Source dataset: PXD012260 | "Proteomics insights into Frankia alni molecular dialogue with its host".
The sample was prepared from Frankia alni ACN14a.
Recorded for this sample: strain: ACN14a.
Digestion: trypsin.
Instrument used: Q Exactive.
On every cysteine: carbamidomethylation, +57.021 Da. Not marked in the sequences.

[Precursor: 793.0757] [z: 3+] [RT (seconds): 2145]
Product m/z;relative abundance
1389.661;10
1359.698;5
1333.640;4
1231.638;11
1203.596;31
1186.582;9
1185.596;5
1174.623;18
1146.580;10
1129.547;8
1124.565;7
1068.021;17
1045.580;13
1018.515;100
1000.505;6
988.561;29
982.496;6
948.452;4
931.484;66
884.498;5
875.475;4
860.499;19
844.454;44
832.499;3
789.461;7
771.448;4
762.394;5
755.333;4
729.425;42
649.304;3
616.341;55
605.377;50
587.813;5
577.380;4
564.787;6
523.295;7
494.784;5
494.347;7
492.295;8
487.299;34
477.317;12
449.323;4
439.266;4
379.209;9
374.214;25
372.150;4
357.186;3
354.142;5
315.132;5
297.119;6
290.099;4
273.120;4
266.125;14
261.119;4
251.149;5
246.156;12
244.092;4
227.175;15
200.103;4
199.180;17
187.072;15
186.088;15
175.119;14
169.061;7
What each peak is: y1 +R (175.12); y2 +A (246.16); y3 +Q (374.21); y4 +I (487.30); y5 +E (616.34); y6 +I (729.43); y7 +D (844.45); y8 +S (931.48); y9 +S (1018.52); y10 +Q (1146.58); y11 +G (1203.60); y13 +GE (1389.66); b2 +IL (227.18); b4 +IH (477.32); b5 +Q (605.38); b7 +PS (789.46); b8 +A (860.50); b9 +Q (988.56); b9++ (494.78); b10 +G (1045.58); b10++ (523.30); b11 +E (1174.62); b11++ (587.81); b12 +G (1231.64); b13 +Q (1359.70); y3-NH3 (357.19); y9-H2O (1000.51); y10-NH3 (1129.55); y10-H2O++ (564.79); y11-H2O (1185.60); b7-H2O (771.45); a2 (199.18); a4 (449.32); a5 (577.38); a8 (832.50); internal-GE-H2O (169.06); internal-QG (186.09); internal-GE (187.07); internal-AQ (200.10); internal-GEG (244.09); internal-IH (251.15); internal-HQ (266.13); internal-GQS (273.12); internal-SSD (290.10); internal-QGE-H2O (297.12); internal-QGE (315.13); internal-QGEG (372.15); internal-IHQ (379.21); internal-LIHQ (492.30)
Match: ILIHQPSAQGEGQSSDIEIQAR (confidence 65%) / ILIHQPSAQGEGQSSDLEIQAR (confidence 35%)
The I/L forms fit the peaks equally well.
Observed mass: 2376.205 Da